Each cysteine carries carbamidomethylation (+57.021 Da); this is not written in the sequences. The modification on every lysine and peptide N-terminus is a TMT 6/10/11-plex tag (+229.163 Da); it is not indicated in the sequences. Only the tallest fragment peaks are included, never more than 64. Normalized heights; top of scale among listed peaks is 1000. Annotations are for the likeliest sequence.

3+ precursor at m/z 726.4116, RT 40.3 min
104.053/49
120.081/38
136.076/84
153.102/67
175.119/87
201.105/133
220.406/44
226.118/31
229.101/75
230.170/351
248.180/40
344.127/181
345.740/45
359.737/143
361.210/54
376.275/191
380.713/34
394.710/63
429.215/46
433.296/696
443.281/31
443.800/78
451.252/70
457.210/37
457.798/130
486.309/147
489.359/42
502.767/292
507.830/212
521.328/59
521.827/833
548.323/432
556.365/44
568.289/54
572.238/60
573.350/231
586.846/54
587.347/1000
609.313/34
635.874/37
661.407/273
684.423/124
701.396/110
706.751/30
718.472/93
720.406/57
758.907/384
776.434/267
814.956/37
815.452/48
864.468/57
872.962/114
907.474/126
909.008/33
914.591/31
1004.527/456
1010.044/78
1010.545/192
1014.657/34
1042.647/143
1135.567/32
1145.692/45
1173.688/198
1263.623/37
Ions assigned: imm M 104.053 | internal MP-CO 201.105 | internal MP 229.101 | intact tag 230.170 | internal PMD 344.127 | b2 2+ 359.737 | b1 361.210 | y1 376.275 | y2 433.296 | internal PMDI 457.210 | b4 2+ 457.798 | b5 2+ 486.309 | y7 2+ 502.767 | b6 2+ 521.827 | y3 548.323 | y8 2+ 568.289 | internal PMDID 572.238 | b7 2+ 587.347 | b8 2+ 635.874 | y4 661.407 | b9 2+ 701.396 | b2 718.472 | precursor-H2O 3+ 720.406 | b10 2+ 758.907 | y5 776.434 | b11 2+ 815.452 | b12 2+ 872.962 | y6 907.474 | y13 2+ 909.008 | b4 914.591 | y7 1004.527 | a6 1014.657 | b6 1042.647 | y8 1135.567 | a7 1145.692 | b7 1173.688 | y10 1263.623
Match: MKPVGAMPMDIDGK
ID confidence: 99%
Modified residues: only the fixed ones
Chemical formula: C87[13C]12H168N19[15N]3O25S3
Calculated mass: 2176.2027 Da
Precursor mass error: +4.7 ppm
Share of listed intensity explained: 79%
Bond coverage: 12 of 13
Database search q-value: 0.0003
Residues whose order the peaks leave open: P3-V4

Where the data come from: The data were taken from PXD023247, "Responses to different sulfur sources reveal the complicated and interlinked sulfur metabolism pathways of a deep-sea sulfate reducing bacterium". In terms of species, the sample is from Oceanidesulfovibrio marinus. Sample details: run type: fraction series; strain: CS1; material: cells. enzyme=trypsin. Note that the data were acquired on Q Exactive Plus with HCD fragmentation.